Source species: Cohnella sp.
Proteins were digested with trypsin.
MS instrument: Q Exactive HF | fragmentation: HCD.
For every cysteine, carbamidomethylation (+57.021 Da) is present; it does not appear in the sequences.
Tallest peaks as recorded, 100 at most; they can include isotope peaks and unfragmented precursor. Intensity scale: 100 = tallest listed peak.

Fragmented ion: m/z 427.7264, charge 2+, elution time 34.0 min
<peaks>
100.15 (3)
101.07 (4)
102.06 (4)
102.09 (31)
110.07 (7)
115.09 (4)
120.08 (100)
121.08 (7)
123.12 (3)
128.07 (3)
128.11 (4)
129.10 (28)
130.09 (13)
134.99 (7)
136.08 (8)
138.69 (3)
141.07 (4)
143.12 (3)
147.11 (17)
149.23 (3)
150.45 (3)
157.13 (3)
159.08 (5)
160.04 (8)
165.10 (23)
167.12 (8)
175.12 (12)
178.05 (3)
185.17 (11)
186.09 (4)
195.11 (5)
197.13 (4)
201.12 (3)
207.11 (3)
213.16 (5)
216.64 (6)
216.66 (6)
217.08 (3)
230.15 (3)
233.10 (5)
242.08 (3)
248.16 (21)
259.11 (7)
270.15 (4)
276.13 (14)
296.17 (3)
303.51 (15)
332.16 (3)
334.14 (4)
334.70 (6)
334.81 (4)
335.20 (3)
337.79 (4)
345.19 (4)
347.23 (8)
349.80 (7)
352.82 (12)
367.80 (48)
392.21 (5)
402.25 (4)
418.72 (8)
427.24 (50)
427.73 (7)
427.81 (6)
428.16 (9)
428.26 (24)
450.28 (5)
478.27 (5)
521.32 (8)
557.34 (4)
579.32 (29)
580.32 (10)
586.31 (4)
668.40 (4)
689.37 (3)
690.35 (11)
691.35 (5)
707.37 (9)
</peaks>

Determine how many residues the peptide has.
It contains 7 residues.

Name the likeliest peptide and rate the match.
FQTMVTK (confident, 99%)

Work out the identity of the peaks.
101.07: imm(Q)
120.08: imm(F)
121.08: imm(F) iso1
129.10: y1-H2O
130.09: y1-NH3
147.11: y1
230.15: y2-H2O
248.16: y2
259.11: b2-NH3
276.13: b2
332.16: TMV internal
345.19: y6-H2O++
347.23: y3
418.72: parent-H2O++
478.27: y4
579.32: y5
580.32: y5 iso1
689.37: y6-H2O
690.35: y6-NH3
691.35: y6-NH3 iso1
707.37: y6

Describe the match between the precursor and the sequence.
The mass error is +1.7 ppm, as the calculated m/z is 427.7257.